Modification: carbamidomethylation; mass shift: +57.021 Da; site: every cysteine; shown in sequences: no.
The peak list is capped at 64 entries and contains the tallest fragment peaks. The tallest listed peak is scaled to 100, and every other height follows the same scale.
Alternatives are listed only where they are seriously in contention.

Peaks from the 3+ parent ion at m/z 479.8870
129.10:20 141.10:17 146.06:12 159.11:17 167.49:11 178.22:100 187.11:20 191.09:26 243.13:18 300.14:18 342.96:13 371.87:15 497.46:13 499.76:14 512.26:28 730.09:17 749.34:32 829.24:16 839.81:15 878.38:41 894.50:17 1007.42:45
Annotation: 1007.42: y7, 878.38: y6, 749.34: y5, 191.09: a2, 300.14: b3-H2O
Putative peptide: MSVIEEGDCK(+114.04)R, 90%
Modifications: a diglycine remnant of ubiquitin on K10 | Chemical formula: C56H96N18O22S2 | Theoretical neutral mass: 1436.6388 Da | Error: +0.3 ppm | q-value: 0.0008 | From protein: Glycogen phosphorylase, brain form (PYGB, P11216) | Stretches of unproven order: M1-I4, G7-R11

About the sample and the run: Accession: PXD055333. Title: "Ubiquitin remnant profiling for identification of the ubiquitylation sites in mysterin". The specimen is from Homo sapiens. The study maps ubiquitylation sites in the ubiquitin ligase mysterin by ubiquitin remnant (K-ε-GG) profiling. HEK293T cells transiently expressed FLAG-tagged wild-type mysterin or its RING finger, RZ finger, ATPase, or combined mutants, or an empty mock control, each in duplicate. Sample conditions: strain: HEK293T; material: cells; genotype: mysterin RING finger mutant (H4014N) overexpression; extract: K-ε-GG ubiquitin remnant peptide enrichment. Digestion protease: trypsin. The measurements used Orbitrap Fusion Lumos as the mass spectrometer and HCD for fragmentation.